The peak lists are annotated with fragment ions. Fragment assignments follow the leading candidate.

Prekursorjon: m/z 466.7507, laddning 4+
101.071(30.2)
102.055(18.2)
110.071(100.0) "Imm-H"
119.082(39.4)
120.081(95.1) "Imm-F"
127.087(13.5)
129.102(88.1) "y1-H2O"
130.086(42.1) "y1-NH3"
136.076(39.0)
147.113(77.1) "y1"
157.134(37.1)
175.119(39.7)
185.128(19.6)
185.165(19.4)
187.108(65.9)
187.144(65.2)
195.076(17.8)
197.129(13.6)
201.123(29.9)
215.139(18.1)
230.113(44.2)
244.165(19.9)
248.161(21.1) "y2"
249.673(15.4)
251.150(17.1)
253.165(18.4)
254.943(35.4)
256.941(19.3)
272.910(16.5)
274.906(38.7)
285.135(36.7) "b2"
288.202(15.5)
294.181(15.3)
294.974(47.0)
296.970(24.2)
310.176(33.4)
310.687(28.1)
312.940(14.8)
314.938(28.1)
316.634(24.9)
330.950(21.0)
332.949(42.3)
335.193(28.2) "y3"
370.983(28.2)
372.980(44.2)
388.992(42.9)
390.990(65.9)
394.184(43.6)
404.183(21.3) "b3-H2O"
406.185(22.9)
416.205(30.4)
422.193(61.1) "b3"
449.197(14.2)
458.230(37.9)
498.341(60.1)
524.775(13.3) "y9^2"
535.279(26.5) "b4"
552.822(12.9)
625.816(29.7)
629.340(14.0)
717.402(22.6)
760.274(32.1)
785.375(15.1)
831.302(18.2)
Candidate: FHHLIPAHTFTNISTK
Match confidence: probable
Close rivals: none close
Modified residues: none | Calculated mass: 1862.9792 Da | Cleavages seen: 7 of 15 | Precursor neutral mass: 1862.974 Da | Order not shown by the fragments: F1-H2, I5-A7, H8-I13

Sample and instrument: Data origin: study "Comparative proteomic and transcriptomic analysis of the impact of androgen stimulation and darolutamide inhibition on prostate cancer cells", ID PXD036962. Sample source (organism): Homo sapiens. Experimental condition: strain: VCaP; material: prostate cancer cell line. Proteins were digested with trypsin. For these measurements the instrument was Q Exactive Plus and fragmentation was done by HCD.